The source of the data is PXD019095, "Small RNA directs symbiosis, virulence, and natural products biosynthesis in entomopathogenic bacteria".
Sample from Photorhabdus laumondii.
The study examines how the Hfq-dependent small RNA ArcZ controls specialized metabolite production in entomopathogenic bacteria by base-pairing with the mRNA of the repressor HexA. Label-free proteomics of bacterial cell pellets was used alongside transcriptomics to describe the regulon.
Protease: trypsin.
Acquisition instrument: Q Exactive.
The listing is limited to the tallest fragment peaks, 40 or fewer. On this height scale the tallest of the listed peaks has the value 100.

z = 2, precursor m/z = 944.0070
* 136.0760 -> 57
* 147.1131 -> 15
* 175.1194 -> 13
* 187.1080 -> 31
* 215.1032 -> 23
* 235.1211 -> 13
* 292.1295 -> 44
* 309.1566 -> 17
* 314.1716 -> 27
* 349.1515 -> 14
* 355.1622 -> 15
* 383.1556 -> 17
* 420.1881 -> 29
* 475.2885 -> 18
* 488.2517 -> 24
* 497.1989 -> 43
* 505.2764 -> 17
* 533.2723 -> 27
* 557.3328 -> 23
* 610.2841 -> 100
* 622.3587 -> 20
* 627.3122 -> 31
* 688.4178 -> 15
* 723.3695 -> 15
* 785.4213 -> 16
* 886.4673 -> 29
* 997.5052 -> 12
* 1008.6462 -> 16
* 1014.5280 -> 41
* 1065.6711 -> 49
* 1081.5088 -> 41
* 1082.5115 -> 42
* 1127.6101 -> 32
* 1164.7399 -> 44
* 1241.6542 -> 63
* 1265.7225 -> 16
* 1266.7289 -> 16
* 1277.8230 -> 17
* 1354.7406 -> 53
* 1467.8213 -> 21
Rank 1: AGYQLLNLQTYFTAGVK (99%)
Calculated mass: 1885.9938 Da; Error: +3.0 ppm; Bonds covered: 11 of 16; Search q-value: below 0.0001; Taxon: Photorhabdus laumondii; Measured neutral mass: 1885.999 Da
Ions assigned: 136.08: Imm-Y, 147.11: y1, 292.13: b3, 349.15: int(GYQ), 420.19: b4, 475.29: y5, 505.28: a5, 533.27: b5, 622.36: y6, 785.42: y7, 886.47: y8, 997.51: y9-17, 1014.53: y9, 1127.61: y10, 1241.65: y11, 1354.74: y12, 1467.82: y13